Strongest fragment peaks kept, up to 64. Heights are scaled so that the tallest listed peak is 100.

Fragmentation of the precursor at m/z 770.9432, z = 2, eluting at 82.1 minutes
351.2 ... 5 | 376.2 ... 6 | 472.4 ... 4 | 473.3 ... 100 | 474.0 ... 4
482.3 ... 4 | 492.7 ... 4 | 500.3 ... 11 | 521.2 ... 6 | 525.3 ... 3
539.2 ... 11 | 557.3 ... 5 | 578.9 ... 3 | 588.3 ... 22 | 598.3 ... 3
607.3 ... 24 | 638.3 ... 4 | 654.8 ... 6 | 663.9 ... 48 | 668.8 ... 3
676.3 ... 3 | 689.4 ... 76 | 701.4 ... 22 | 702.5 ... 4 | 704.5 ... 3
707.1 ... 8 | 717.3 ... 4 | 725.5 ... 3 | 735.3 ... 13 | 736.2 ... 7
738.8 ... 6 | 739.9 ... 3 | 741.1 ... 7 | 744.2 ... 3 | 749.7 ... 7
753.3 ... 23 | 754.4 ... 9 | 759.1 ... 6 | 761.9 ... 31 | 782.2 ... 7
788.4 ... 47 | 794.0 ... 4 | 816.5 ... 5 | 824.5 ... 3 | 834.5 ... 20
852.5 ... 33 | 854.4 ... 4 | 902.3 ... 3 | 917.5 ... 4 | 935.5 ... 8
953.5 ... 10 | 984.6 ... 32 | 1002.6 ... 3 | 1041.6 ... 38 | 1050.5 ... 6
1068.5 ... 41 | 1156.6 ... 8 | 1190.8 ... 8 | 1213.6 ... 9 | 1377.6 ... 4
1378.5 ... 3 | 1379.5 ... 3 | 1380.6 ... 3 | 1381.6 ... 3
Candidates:
1. TLLGDGPVVTDPK(+229.16) (prob. 99%)
Precursor error: +0.5 ppm
Matched intensity: 79%
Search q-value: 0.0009
Residues whose order the peaks leave open: T1-L2, P7-V8
Assignments:
- 376.2: y1
- 473.3: y2
- 482.3: b5-18
- 500.3: b5
- 521.2: y8^2
- 539.2: b6-18
- 557.3: b6
- 578.9: y9^2
- 588.3: y3
- 607.3: y10^2
- 663.9: y11^2
- 689.4: y4
- 735.3: b8-18
- 736.2: b8-18 isotope
- 753.3: b8
- 754.4: b8 isotope
- 761.9: precursor-18^2
- 788.4: y5
- 834.5: b9-18
- 852.5: b9
- 935.5: b10-18
- 953.5: b10
- 984.6: y7
- 1041.6: y8
- 1050.5: b11-18
- 1068.5: b11
- 1156.6: y9
- 1213.6: y10

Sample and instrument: Sampled organism(s): Homo sapiens. Sample details: run type: fraction series; strain: Jurkat; material: cells; health: T-cell acute lymphoblastic leukemia cell line; time: 4 hours; tmt channels: vehicle (DMSO) x3, ALV1 1 µM, ALV2 1 µM; fraction: 1. enzyme=trypsin. MS2 spectra: CID, acquired on Orbitrap Fusion Lumos. MS2 resolution: low (0.5 m/z tolerance).